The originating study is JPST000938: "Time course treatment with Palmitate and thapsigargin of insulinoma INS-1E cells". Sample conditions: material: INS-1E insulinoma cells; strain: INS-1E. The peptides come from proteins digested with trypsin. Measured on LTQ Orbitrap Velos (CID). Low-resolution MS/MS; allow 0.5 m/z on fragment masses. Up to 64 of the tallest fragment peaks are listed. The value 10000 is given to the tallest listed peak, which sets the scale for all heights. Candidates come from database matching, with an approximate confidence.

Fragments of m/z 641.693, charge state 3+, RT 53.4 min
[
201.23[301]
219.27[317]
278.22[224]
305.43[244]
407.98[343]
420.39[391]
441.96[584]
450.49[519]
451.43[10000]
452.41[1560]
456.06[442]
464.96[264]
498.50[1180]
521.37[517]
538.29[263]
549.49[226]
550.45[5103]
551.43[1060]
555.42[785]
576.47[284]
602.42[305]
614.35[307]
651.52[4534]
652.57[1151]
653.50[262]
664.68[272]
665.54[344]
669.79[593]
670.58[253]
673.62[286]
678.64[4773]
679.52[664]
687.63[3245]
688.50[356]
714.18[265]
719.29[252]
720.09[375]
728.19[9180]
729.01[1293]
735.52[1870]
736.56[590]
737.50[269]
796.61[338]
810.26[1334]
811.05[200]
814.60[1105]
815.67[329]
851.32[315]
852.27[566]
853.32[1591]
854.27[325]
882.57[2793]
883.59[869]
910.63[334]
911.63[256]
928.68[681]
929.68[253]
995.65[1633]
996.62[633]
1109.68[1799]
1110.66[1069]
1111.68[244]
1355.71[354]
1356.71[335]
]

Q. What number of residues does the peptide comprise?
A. Residues: 11.

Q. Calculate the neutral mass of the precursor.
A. Using (m/z − 1.00728) × 3, the mass is 1922.057 Da.

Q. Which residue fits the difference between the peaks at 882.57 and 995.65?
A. The spacing of 113.08 matches leucine or isoleucine (L/I), whose residue mass is 113.08.

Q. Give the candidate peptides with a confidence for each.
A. [iTRAQ8plex]-DTVDFLNYTVK[iTRAQ8plex]
Certainty: 99%

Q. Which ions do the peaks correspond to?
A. {"y4++": 407.98, "b1+": 420.39, "b5++": 441.96, "y1+": 451.43, "y1+ iso1": 452.41, "y5++": 464.96, "b6++": 498.50, "y2+": 550.45, "y2+ iso1": 551.43, "b7++": 555.42, "b3-H2O+": 602.42, "y3+": 651.52, "b9-H2O++": 678.64, "b9++": 687.63, "b10-H2O++": 728.19, "b4+": 735.52, "b4+ iso1": 736.56, "y4-H2O+": 796.61, "y4+": 814.60, "y4+ iso1": 815.67, "b5+": 882.57, "b5+ iso1": 883.59, "y5-H2O+": 910.63, "y5+": 928.68, "y5+ iso1": 929.68, "b6+": 995.65, "b6+ iso1": 996.62, "b7+": 1109.68, "b7+ iso1": 1110.66}

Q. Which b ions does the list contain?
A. b1, b4, b5, b6, b7 and b9.

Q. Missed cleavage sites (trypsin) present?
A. No missed cleavages.

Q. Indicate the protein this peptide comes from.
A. Epidermal growth factor receptor kinase substrate 8 (Eps8, F1M3L7, Rattus norvegicus), residues 389 to 399 (other genes whose proteins hold it: 1).

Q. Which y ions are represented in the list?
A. y1, y2, y3, y4 and y5.